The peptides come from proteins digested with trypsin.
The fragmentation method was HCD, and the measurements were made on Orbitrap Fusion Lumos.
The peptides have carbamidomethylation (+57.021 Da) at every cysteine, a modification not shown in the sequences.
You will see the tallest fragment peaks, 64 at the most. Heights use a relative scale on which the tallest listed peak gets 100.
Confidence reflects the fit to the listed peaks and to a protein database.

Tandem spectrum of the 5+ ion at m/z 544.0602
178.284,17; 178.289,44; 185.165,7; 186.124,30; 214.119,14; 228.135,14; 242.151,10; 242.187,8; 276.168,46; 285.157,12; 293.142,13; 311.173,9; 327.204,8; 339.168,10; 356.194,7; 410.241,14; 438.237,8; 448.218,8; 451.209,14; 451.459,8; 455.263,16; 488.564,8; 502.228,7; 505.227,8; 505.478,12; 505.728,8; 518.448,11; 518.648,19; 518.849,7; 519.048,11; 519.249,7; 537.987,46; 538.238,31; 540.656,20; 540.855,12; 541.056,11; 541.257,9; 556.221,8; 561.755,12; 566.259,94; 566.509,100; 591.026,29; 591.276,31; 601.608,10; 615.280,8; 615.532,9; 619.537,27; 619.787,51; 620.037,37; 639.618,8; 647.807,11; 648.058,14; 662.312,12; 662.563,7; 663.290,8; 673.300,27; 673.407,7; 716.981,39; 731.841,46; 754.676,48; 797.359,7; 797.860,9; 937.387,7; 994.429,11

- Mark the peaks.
  276.168 y2, 448.218 y4, 293.142 y5²⁺, 502.228 y9²⁺, 566.259 y10²⁺, 731.841 y13²⁺, 797.359 y14²⁺, 639.618 y17³⁺, 673.300 y18³⁺, 716.981 y19³⁺, 754.676 y20³⁺, 518.448 y23⁵⁺, 242.151 b3, 356.194 b4, 455.263 b5, 339.168 b4-NH3, 438.237 b5-NH3, 540.656 precursor-NH3⁵⁺, 285.157 int GLN, 327.204 int LNV, 518.648 y23⁵⁺ isotope, 518.849 y23⁵⁺ 2nd isotope, 519.048 y23⁵⁺ 3rd isotope, 540.855 precursor-NH3⁵⁺ isotope, 541.056 precursor-NH3⁵⁺ 2nd isotope, 541.257 precursor-NH3⁵⁺ 3rd isotope, 797.860 y14²⁺ isotope

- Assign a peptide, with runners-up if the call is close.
  AGLNVLMTDAHMPPHQHGSHHGDTR (high)